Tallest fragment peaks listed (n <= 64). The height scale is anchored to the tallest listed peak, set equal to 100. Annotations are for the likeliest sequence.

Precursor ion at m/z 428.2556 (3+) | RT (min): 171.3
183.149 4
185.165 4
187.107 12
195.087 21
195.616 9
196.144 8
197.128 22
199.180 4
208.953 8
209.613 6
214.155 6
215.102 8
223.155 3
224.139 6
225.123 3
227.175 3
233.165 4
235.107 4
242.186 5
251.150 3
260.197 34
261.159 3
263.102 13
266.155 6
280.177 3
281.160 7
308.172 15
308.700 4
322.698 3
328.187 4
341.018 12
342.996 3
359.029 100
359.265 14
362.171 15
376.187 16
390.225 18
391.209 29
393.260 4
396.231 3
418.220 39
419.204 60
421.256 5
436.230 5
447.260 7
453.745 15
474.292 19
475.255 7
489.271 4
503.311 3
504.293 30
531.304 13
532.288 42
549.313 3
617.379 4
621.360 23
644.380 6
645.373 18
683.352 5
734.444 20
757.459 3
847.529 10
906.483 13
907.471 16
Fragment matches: {"b4-NH3": 419.20, "b5-NH3": 532.29, "b4-H2O": 418.22, "y2": 260.20, "y5": 621.36, "int. GH": 195.09, "y6": 734.44, "y4": 474.29, "b6-NH3": 645.37, "b8-NH3": 907.47, "int. LFD": 376.19, "int. LGH": 308.17, "int. FDV": 362.17, "b8-H2O++": 453.75, "y3": 359.27, "b8-H2O": 906.48, "b5-H2O": 531.30, "int. FD": 263.10, "int. DV-CO": 187.11, "y7": 847.53, "int. DV": 215.10, "b3-H2O": 281.16, "int. LFDV": 475.26, "b5-H2O++": 266.16, "b2-H2O": 224.14, "b4-H2O++": 209.61, "a2": 214.16, "y2-H2O": 242.19, "b4": 436.23, "int. LGHI": 421.26, "int. ILFD": 489.27, "int. DVL": 328.19, "int. LF-CO": 233.17, "int. FD-CO": 235.11, "int. IL-CO": 199.18, "int. LF": 261.16, "int. IL": 227.18, "b2-NH3": 225.12, "b6-H2O++": 322.70, "b5": 549.31, "b7-H2O++": 396.23, "int. HI-CO": 223.16, "int. HI": 251.15}
What it could be:
- QLGHILFDVLK [0.99]
Chemical formula: C61H99N15O15 | Calculated mass: 1281.7445 Da | Matched intensity: 65% | Backbone bonds with an ion: 6 of 10 | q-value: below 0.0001 | Organism: Chlorobaculum tepidum | Precursor neutral mass: 1281.745 Da

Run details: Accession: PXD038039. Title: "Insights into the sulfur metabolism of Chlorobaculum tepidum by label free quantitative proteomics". Source organism: Chlorobaculum tepidum TLS. The sample: material: whole cell lysate; time: 20 hours post incubation. Digestion enzyme: trypsin. The peptide ions were fragmented by HCD.